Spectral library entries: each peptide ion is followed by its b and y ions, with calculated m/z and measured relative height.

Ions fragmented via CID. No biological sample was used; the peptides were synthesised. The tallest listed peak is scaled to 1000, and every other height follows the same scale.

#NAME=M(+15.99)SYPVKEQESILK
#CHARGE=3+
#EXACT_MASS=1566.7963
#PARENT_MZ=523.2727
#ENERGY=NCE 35
#m/e,abundance,Ion
235.075,101,b2
260.197,30,y2
398.138,202,b3
423.732,20,y7^2
426.202,10,b7^2
460.313,61,y4
487.779,141,y8^2
490.231,30,b8^2
537.314,71,y9^2
554.753,20,b9^2
585.840,1000,y10^2
589.356,71,y5
594.259,20,b5
598.269,10,b10^2
667.372,616,y11^2
711.353,151,b12^2
717.414,111,y6
846.457,51,y7
974.552,20,y8
//

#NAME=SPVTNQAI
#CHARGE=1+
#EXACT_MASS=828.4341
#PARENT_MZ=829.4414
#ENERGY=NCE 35
#m/e,abundance,Ion
284.160,50,b3
331.198,40,y3
385.208,60,b4
445.241,70,y4
499.251,190,b5
546.288,260,y5
627.310,780,b6
645.357,70,y6
698.347,1000,b7
742.409,30,y7
//

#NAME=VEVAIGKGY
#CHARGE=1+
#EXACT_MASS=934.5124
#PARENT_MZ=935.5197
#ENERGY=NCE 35
#m/e,abundance,Ion
328.187,160,b3
367.198,320,y3
399.224,370,b4
424.219,610,y4
512.308,550,b5
537.303,390,y5
569.329,310,b6
608.340,310,y6
697.424,320,b7
707.409,540,y7
754.446,1000,b8
836.451,30,y8
//

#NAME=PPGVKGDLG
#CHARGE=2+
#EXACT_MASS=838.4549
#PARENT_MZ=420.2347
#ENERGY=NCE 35
#m/e,abundance,Ion
189.123,50,y2
195.113,20,b2
323.182,20,y7^2
326.177,120,b7^2
351.203,80,b4
361.172,10,y4
371.708,1000,y8^2
382.719,310,b8^2
479.298,70,b5
489.267,30,y5
536.319,30,b6
588.335,20,y6
645.357,130,y7
651.346,110,b7
742.409,420,y8
//

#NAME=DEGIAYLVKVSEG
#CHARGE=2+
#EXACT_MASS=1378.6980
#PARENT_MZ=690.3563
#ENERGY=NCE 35
#m/e,abundance,Ion
205.082,30,y2
245.077,110,b2
292.114,120,y3
302.098,250,b3
391.182,150,y4
415.182,240,b4
486.219,220,b5
495.269,10,b9^2
519.277,1000,y5
544.803,40,b10^2
568.322,10,y11^2
588.319,80,b11^2
618.346,630,y6
632.843,20,y12^2
649.283,300,b6
652.840,460,b12^2
731.430,480,y7
762.367,410,b7
861.435,830,b8
894.493,670,y8
965.530,940,y9
989.530,270,b9
1078.614,30,y10
1088.599,430,b10
1135.636,60,y11
1175.631,320,b11
//

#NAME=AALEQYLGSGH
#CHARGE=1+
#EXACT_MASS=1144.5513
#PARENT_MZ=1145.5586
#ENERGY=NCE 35
#m/e,abundance,Ion
357.152,303,y4
385.208,76,b4
470.236,803,y5
513.267,30,b5
633.299,1000,y6
676.330,879,b6
761.358,485,y7
789.414,939,b7
846.436,470,b8
890.400,515,y8
933.468,515,b9
990.489,758,b10
1003.484,636,y9
1074.521,167,y10
//

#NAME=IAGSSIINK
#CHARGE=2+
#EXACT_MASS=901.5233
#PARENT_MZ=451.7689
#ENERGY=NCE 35
#m/e,abundance,Ion
147.113,20,y1
185.128,310,b2
242.150,30,b3
244.166,10,y4^2
261.156,50,y2
329.182,30,b4
331.198,30,y6^2
359.708,10,y7^2
374.240,50,y3
395.227,30,y8^2
416.214,20,b5
487.324,30,y4
529.298,30,b6
574.356,90,y5
642.382,20,b7
661.388,60,y6
718.409,1000,y7
756.425,20,b8
789.446,210,y8
//

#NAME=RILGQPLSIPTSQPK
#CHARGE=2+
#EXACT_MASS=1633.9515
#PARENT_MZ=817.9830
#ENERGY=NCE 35
#m/e,abundance,Ion
244.166,120,y2
372.224,20,y3
383.277,20,b3
385.724,30,y7^2
389.750,10,b7^2
440.298,30,b4
459.256,80,y4
485.782,40,y9^2
534.308,10,y10^2
560.304,30,y5
568.357,200,b5
588.859,150,b11^2
626.848,20,y12^2
632.375,20,b12^2
657.357,670,y6
665.409,90,b6
683.390,10,y13^2
696.404,40,b13^2
739.932,30,y14^2
744.930,130,b14^2
770.441,90,y7
778.493,180,b7
857.473,60,y8
865.525,120,b8
970.557,20,y9
978.609,1000,b9
1067.609,170,y10
1075.662,20,b10
1176.710,90,b11
1252.690,20,y12
1263.742,110,b12
1365.774,10,y13
1391.801,800,b13
1478.858,20,y14
1488.853,60,b14
//